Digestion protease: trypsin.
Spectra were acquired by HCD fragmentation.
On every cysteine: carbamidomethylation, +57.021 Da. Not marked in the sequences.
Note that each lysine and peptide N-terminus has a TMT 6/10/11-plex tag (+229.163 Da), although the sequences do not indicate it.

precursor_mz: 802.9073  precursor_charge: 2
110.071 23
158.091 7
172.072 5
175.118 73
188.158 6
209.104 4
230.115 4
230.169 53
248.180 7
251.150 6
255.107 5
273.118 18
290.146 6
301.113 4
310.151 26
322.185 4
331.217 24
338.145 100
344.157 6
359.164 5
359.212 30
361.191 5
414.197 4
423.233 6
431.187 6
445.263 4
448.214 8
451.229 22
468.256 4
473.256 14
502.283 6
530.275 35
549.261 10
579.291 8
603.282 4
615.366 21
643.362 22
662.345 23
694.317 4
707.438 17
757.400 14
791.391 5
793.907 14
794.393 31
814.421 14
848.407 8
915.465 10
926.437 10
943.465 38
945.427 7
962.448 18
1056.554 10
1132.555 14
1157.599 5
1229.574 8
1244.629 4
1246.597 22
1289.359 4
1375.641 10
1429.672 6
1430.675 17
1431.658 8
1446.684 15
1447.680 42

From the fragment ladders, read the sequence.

The precursor sits at m/z 802.9073 with charge 2+, so the neutral mass is 1603.800 Da.

The y ions, taken from the C-terminus, build up from water plus a proton (19.018):
y1 175.118: +156.100 = R
y2 290.146: +115.028 = D
y4 448.214: +158.068 = a gap that fits A + S, or G + T (order open)
y5 549.261: +101.047 = T
y6 662.345: +113.084 = L/I
y7 791.391: +129.046 = E
y8 848.407: +57.016 = G
y9 962.448: +114.041 = N
y11 1132.555: +170.107 = a gap that fits A + V, or G + L/I (order open)
y12 1246.597: +114.042 = N
Interval from the last y ion to the full peptide (MH+): 358.21 = E with the terminal +229.16

Series: b; read from: N-terminus; start: a proton (1.007):
b1 359.212: +358.205 = E with the terminal +229.16
b2 473.256: +114.044 = N
b3 530.275: +57.019 = G
b4 643.362: +113.087 = L/I
b5 757.400: +114.038 = N
b6 814.421: +57.021 = G
b7 943.465: +129.044 = E
b8 1056.554: +113.089 = L/I
b9 1157.599: +101.045 = T
b10 1244.629: +87.030 = S
Last b ion to MH+ minus water: 342.17 = a gap that fits R + W (order open)

b 1244.629 plus y 290.146 differs from the neutral mass plus two protons by 71.04 = A

The match is ENGINGELTSADR (calculated mass 1603.800 Da). These steps cannot tell L from I.

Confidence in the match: secure, 99%
What each peak is: y1 175.118; y2 290.146; y4 448.214; y5 549.261; y6 662.345; y7 791.391; y8 848.407; y9 962.448; y11 1132.555; y12 1246.597; b1 359.212; b2 473.256; b3 530.275; b4 643.362; b5 757.400; b6 814.421; b7 943.465; b8 1056.554; b9 1157.599; b10 1244.629; y1-NH3 158.091; y2-NH3 273.118; y3-NH3 344.157; y4-NH3 431.187; y9-NH3 945.427; y12-NH3 1229.574; b7-NH3 926.437; a1 331.217; a2 445.263; a3 502.283; a4 615.366; a7 915.465; prec-H2O^2 793.907; prec-NH3^2 794.393; int(NG) 172.072; int(NGE) 301.113; int(INGE) 414.197; tag ion 230.169